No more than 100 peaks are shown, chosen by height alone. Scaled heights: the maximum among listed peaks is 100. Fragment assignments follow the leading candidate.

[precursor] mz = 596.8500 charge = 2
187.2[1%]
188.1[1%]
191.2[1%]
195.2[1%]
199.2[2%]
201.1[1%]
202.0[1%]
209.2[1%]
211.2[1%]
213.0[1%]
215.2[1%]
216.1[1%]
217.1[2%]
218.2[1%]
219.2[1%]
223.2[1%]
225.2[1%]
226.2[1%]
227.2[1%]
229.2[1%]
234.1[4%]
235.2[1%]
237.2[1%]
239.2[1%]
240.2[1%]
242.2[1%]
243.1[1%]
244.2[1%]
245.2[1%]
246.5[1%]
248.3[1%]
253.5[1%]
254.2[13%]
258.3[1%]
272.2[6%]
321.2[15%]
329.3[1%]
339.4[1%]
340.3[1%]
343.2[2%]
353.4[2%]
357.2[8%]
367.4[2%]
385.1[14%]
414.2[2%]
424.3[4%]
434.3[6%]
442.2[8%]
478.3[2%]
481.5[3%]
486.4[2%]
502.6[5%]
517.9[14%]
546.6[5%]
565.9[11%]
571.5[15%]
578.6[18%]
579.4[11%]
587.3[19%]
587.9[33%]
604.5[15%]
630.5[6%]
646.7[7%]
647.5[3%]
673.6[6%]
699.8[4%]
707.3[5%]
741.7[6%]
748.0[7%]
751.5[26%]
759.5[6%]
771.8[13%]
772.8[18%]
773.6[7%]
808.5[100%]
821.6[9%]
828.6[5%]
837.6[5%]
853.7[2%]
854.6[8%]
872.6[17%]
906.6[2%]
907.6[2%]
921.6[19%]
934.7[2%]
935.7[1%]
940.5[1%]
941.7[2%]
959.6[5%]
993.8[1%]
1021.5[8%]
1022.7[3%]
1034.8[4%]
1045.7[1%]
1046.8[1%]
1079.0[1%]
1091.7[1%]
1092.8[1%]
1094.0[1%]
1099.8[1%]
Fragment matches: [(234.1, "y2 +SK"), (321.2, "y3 +S"), (434.3, "y4 +L"), (604.5, "y6 +GL"), (751.5, "y7 +F"), (808.5, "y8 +G"), (921.6, "y9 +I"), (1034.8, "y10 +L"), (517.9, "y10++"), (272.2, "b2 +(cam)-TL"), (385.1, "b3 +I"), (442.2, "b4 +G"), (759.5, "b7 +FGL"), (872.6, "b8 +L"), (959.6, "b9 +S"), (254.2, "b2-H2O"), (424.3, "b4-H2O"), (571.5, "b5-H2O"), (854.6, "b8-H2O"), (941.7, "b9-H2O"), (357.2, "a3"), (587.9, "prec-H2O++")]
Potential peptides:
1. (cam)-TLIGFGLLSSK (confidence 0.80)
Observed mass: 1191.685 Da

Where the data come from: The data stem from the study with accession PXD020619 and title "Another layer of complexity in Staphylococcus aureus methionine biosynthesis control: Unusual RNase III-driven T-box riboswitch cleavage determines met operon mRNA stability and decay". Sample source (organism): Staphylococcus aureus subsp. aureus str. Newman. Experimental condition: strain: Newman; material: cells; medium: chemically defined medium without methionine; treatment: methionine addition after methionine deprivation; dose: 10 mM methionine. Digest: trypsin. Fragment masses are of low resolution, good to about 0.5 m/z.